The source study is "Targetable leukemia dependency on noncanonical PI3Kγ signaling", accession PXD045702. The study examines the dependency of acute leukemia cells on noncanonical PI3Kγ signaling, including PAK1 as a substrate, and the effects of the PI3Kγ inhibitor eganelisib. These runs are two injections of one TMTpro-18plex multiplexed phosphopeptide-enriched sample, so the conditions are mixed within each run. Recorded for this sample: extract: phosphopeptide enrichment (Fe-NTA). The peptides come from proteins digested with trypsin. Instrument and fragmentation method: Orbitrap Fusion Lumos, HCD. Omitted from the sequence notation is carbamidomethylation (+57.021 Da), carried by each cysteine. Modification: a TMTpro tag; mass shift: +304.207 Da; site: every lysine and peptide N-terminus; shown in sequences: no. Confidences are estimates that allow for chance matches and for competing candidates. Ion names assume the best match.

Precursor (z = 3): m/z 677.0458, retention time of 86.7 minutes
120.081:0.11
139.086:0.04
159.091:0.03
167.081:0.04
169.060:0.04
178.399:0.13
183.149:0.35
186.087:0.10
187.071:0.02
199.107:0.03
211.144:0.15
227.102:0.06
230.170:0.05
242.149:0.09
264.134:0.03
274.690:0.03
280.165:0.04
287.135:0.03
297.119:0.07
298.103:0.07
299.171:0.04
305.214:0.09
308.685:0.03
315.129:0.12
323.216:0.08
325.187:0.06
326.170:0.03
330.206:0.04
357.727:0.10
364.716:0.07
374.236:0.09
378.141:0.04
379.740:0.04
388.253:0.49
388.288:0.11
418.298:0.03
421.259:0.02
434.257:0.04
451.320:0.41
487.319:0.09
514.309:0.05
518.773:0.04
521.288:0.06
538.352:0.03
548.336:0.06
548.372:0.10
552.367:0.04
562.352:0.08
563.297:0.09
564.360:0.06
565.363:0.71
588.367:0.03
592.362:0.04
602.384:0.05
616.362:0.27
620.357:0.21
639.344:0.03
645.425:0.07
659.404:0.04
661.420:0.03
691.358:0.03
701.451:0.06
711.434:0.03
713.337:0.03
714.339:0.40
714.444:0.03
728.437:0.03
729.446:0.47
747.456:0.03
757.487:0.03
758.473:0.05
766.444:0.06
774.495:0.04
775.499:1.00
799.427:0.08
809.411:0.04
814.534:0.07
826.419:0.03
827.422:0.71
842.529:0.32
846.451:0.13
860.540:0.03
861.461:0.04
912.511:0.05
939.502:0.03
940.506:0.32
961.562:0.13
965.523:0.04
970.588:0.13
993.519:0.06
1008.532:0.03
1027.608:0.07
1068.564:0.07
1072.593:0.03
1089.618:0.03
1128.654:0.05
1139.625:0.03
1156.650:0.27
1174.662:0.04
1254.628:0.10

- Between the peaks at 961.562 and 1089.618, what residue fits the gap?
  The distance between the peaks is 128.056, which fits the residue mass of glutamine (Q), 128.059.

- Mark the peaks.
  * 169.060 = int GE-H2O
* 183.149 = int PL-CO
* 186.087 = int QG
* 187.071 = int GE
* 199.107 = int EP-CO
* 211.144 = int PL
* 227.102 = int EP
* 242.149 = int IQ
* 297.119 = int QGE-H2O
* 299.171 = int IQG
* 305.214 = tag ion
* 315.129 = int QGE
* 325.187 = int PLN
* 379.740 = y4-NH3++
* 388.253 = y4++
* 451.320 = y1
* 487.319 = b2-H3PO4
* 548.336 = y2-NH3
* 565.363 = y2
* 616.362 = b3-H3PO4
* 661.420 = y3-NH3
* 714.339 = b3
* 729.446 = b4-H3PO4
* 757.487 = y4-H2O
* 758.473 = y4-NH3
* 775.499 = y4
* 799.427 = a4
* 809.411 = b4-H2O
* 827.422 = b4
* 842.529 = b5-H3PO4
* 912.511 = a5
* 940.506 = b5
* 961.562 = y6
* 970.588 = b6-H3PO4
* 1027.608 = b7-H3PO4
* 1068.564 = b6
* 1072.593 = y7-NH3
* 1089.618 = y7
* 1156.650 = b8-H3PO4
* 1254.628 = b8

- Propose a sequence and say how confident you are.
  #1 S[Phospho]LELIQGEPLNK: 99%

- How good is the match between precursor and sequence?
  With a calculated m/z of 677.0457, the error comes to +0.1 ppm.

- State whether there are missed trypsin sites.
  The peptide contains none.

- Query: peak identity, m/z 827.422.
  The ion observed at m/z 827.422 is b4. It represents the first 4 residues (SLEL), charge 1+.

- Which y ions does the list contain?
  y1, y2, y4, y6 and y7.